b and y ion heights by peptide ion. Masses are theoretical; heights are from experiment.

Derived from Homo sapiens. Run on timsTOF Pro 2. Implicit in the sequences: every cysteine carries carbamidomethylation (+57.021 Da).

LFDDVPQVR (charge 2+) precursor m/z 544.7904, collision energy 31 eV
261.160	30	b2+
376.187	50	b3+
402.246	43	y3+
491.214	38	b4+
499.299	73	y4+
598.367	100	y5+
713.394	52	y6+
828.421	74	y7+
975.489	32	y8+

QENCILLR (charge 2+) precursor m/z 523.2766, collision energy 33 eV
401.287	64	y3+
514.371	45	y4+
532.182	17	b4+
674.402	70	y5+
788.445	100	y6+
871.434	50	b7+
917.487	37	y7+

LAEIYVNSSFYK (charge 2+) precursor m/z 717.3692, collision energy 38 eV
314.171	48	b3+
427.255	100	b4+
590.318	43	b5+
631.309	29	y5+
745.352	30	y6+
844.420	47	y7+
1007.483	22	y8+
1120.567	28	y9+
1249.610	46	y10+

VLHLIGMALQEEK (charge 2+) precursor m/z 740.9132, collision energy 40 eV
350.219	42	b3+
463.303	100	b4+
533.257	44	y4+
576.387	49	b5+
646.341	50	y5+
717.378	35	y6+
848.418	47	y7+
905.440	29	y8+
1018.524	28	y9+
1131.608	40	y10+

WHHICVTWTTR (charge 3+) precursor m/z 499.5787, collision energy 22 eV
324.146	79	b2+
332.674	86	y5++
367.663	48	b5++
377.214	73	y3+
461.204	69	b3+
467.721	87	b7++
563.294	100	y4+
574.288	54	b4+
655.825	82	y10++
664.341	93	y5+
734.319	78	b5+
763.410	37	y6+
833.388	62	b6+
934.435	86	b7+

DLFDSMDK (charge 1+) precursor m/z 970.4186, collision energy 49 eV
262.140	61	y2+
393.180	21	y3+
480.212	100	y4+
491.214	42	b4+
578.246	67	b5+
595.239	98	y5+
709.286	42	b6+
742.308	33	y6+
824.313	51	b7+
855.392	36	y7+

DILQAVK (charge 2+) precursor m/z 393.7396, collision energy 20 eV
229.118	100	b2+
317.218	68	y3+
445.277	69	y4+
541.298	33	b5+
558.361	63	y5+
671.445	27	y6+

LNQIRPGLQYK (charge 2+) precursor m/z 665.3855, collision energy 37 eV
310.176	41	y2+
438.235	78	y3+
608.340	17	y5+
625.378	100	b5+
705.393	57	y6+
779.452	46	b7+
861.494	30	y7+
892.536	45	b8+
974.578	44	y8+
1020.595	48	b9+
1102.637	60	y9+
1183.658	78	b10+
1216.680	44	y10+

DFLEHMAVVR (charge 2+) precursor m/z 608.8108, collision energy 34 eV
274.187	49	y2+
373.256	66	y3+
376.187	100	b3+
444.293	39	y4+
575.333	88	y5+
642.288	94	b5+
712.392	60	y6+
841.435	67	y7+
844.366	33	b7+
943.434	40	b8+
954.519	75	y8+

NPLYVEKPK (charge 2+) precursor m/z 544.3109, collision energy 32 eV
244.166	45	y2+
325.187	31	b3+
372.261	29	y3+
488.250	28	b4+
501.303	57	y4+
600.372	61	y5+
716.361	37	b6+
763.435	100	y6+
844.456	37	b7+
876.519	23	y7+
941.509	11	b8+
973.572	26	y8+